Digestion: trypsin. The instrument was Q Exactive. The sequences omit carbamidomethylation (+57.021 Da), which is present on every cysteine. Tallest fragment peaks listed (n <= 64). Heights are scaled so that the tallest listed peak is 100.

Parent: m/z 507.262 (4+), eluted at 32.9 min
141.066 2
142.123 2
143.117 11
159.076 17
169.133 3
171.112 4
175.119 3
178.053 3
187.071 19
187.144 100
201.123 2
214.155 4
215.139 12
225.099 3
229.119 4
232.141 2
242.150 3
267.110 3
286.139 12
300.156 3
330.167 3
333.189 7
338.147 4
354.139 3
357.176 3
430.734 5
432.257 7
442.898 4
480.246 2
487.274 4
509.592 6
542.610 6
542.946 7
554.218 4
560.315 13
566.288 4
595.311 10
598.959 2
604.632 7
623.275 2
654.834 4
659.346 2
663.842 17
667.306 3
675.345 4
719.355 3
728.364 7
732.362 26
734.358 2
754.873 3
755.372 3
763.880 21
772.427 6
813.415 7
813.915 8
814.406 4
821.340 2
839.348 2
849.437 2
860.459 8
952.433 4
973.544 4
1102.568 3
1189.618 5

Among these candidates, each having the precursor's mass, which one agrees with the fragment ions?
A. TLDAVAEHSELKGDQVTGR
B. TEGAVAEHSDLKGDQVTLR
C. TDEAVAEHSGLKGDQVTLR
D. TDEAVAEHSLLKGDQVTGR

A: TLDAVAEHSELKGDQVTGR.

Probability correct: 0.99
Fragment assignments:
187.144: a2
732.362: y7
763.880: y14^2
187.071: int DA
159.076: int TG
663.842: y12^2
560.315: y5
215.139: b2
286.139: int DAV
143.117: int AV-CO
595.311: y11^2
860.459: y8
813.915: y15^2 iso1
333.189: y3
604.632: y17^3
813.415: y15^2
432.257: y4
728.364: y13^2
542.946: y15^3 iso1
509.592: y14^3
542.610: y15^3
1189.618: y11
430.734: y8^2
171.112: int AV
487.274: y9^2
654.834: y12-H2O^2
675.345: y6
442.898: y12^3
229.119: int LD
566.288: y16^3
973.544: y9
338.147: int AEH
719.355: y13-H2O^2
755.372: y14-NH3^2
175.119: y1
357.176: int DAVA
225.099: int HS
354.139: int EHS
754.873: y14-H2O^2
330.167: b3
267.110: int EH
242.150: int AVA
300.156: int LDA
141.066: int TG-H2O
232.141: y2
201.123: int VT